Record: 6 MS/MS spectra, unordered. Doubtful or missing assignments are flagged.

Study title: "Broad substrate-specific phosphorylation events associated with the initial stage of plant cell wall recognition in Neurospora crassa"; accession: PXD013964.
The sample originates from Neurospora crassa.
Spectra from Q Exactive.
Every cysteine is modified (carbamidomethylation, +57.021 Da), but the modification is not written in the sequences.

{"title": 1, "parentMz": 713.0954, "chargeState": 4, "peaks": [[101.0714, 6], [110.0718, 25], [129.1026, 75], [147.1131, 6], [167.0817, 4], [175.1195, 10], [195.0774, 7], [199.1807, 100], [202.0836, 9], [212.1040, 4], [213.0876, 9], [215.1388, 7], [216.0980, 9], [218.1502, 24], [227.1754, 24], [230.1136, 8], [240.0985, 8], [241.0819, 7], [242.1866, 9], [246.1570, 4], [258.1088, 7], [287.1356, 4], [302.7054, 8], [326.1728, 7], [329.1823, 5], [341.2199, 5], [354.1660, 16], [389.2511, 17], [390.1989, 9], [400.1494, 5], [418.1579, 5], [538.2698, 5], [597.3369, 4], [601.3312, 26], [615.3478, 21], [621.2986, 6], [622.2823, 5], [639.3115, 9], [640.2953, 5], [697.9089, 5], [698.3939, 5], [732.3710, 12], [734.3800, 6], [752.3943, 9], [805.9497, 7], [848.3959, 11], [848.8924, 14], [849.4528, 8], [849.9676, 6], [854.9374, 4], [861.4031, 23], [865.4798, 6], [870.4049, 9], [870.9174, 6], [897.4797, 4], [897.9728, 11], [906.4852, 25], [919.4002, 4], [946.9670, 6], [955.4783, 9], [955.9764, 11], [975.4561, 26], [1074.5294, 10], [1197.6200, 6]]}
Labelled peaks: none
Match: not identified

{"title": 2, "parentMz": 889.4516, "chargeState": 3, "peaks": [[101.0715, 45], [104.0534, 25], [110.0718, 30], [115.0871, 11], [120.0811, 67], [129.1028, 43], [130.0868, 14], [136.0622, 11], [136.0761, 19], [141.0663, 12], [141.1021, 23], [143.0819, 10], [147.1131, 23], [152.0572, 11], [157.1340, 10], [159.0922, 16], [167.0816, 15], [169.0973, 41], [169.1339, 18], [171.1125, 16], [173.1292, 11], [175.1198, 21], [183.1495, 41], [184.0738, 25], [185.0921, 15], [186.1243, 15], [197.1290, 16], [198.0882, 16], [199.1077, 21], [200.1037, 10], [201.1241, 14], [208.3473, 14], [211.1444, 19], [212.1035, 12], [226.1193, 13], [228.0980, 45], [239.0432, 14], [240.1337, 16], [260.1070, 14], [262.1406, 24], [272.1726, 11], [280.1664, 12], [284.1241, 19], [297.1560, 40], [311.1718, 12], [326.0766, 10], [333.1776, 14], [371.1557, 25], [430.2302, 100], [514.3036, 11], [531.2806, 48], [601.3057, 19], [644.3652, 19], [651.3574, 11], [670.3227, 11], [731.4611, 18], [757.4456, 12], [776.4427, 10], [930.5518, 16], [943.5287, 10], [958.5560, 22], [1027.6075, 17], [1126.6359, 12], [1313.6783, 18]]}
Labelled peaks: none
Match: unassigned

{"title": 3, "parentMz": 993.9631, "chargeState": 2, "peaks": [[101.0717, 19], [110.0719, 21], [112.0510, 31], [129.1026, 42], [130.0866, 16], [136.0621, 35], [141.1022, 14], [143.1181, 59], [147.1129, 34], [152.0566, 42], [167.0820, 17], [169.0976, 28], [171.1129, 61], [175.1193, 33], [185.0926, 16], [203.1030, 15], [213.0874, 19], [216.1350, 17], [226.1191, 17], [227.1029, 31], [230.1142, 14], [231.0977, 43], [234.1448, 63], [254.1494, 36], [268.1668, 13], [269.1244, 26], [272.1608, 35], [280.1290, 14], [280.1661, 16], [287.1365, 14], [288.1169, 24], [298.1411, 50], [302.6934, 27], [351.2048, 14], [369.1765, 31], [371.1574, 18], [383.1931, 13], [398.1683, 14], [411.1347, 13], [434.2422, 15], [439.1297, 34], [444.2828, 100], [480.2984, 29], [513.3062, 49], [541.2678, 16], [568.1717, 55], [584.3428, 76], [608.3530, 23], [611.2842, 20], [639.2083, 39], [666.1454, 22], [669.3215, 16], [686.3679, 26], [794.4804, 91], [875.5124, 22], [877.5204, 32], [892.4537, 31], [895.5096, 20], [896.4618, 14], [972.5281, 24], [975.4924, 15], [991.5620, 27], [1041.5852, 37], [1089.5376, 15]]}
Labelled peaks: y1+ = 147.1129, y2+ = 234.1448, y4+ = 444.2828, y5+ = 611.2842, y8+ = 892.4537, b2+ = 171.1129, b3+ = 272.1608, y1-H2O+ = 129.1026, y1-NH3+ = 130.0866, y2-H2O+ = 216.1350, y5-H3PO4+ = 513.3062, y6-H3PO4+ = 584.3428, y8-H3PO4+ = 794.4804, y9-H3PO4+ = 975.4924, y10-H3PO4+ = 1089.5376, b3-H2O+ = 254.1494, b4-H2O+ = 383.1931, b6-H2O+ = 541.2678, b7-H2O+ = 669.3215, a2+ = 143.1181, internal TE-CO = 203.1030, internal TE-H2O = 213.0874, internal TQ = 230.1142, internal TE = 231.0977, internal GTQ-H2O = 269.1244, internal GTQ = 287.1365, internal TEG = 288.1169, Imm-Q = 101.0717
Match: AVTEGTQLNT[+79.9663]PLAS[+79.9663]PLSK
Estimated confidence: good, 90%
Other contenders: AVTEGT[+79.9663]QLNTPLAS[+79.9663]PLSK [speculative, 5%]
Calculated mass: 1985.9112 Da
Error: +0.2 ppm
Backbone bonds with an ion: 7 of 17

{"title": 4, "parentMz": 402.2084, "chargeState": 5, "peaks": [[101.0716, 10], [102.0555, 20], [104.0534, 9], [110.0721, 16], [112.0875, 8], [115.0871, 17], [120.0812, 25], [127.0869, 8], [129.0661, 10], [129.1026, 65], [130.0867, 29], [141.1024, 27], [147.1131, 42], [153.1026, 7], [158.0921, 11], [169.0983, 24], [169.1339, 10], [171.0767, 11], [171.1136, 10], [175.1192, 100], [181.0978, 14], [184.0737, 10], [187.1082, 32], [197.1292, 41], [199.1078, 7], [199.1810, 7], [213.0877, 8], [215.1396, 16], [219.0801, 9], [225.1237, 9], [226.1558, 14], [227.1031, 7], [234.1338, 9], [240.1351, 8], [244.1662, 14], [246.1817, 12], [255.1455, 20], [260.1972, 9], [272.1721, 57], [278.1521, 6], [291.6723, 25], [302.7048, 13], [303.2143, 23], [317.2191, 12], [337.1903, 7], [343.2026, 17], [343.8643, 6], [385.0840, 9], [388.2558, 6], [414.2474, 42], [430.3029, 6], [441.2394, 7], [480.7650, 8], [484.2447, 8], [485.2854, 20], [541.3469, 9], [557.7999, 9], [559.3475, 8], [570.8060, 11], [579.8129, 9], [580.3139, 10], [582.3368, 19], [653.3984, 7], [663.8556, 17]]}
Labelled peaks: none
Match: unknown

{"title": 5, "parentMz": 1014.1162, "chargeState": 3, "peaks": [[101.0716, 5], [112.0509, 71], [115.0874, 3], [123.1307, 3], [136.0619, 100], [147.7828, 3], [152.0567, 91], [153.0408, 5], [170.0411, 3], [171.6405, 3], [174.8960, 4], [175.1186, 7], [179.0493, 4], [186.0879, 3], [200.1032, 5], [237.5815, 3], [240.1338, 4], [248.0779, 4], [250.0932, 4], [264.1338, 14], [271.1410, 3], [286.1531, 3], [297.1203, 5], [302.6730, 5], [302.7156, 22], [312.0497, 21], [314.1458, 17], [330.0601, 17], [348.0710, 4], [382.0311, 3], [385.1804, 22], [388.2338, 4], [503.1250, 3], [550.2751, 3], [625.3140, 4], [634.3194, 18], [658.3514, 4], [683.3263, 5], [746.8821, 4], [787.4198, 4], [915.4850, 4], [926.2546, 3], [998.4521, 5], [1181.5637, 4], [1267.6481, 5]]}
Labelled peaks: none
Match: unknown

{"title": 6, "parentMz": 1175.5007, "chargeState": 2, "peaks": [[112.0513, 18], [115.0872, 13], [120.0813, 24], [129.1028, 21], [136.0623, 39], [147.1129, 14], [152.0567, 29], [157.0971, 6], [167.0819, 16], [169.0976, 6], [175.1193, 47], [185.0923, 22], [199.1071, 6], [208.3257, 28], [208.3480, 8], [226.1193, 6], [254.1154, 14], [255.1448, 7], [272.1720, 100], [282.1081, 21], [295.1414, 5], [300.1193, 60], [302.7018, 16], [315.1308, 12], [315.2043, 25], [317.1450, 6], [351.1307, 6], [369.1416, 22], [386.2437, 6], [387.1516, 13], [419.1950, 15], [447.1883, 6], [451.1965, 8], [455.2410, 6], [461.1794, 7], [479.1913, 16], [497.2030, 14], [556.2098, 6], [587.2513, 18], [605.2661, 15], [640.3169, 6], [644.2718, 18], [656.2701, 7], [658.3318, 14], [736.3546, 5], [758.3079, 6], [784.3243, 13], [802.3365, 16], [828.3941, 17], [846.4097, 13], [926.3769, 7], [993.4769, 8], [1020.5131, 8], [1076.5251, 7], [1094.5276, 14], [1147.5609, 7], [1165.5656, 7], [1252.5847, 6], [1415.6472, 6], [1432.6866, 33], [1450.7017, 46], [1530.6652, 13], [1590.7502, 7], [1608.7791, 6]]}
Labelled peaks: y1+ = 175.1193, y2+ = 272.1720, y6+ = 658.3318, y8+ = 846.4097, y9+ = 993.4769, y10+ = 1094.5276, y11+ = 1165.5656, y12+ = 1252.5847, y14+ = 1450.7017, y16+ = 1608.7791, y2-NH3+ = 255.1448, y4-H2O+ = 455.2410, y6-H2O+ = 640.3169, y8-H2O+ = 828.3941, y10-H2O+ = 1076.5251, y11-H2O+ = 1147.5609, y14-H2O+ = 1432.6866, y16-H2O+ = 1590.7502, b4-H3PO4+ = 295.1414, b6-H3PO4+ = 497.2030, b7-H3PO4+ = 644.2718, b9-H3PO4+ = 802.3365, internal PS-CO = 157.0971, internal PS-H2O = 167.0819, internal PS = 185.0923, internal TP = 199.1071, internal PSD-H2O = 282.1081, internal PSD = 300.1193, internal PSDF = 447.1883, internal PSDFGT = 605.2661, Imm-F = 120.0813
Match: GAS[+79.9663]PSDFGTPTSATFSTGQNSPR
Estimated confidence: fair, 75%
Other contenders: GASPS[+79.9663]DFGTPTSATFSTGQNSPR [speculative, 15%]; GASPSDFGT[+79.9663]PTSATFSTGQNSPR [speculative, 5%]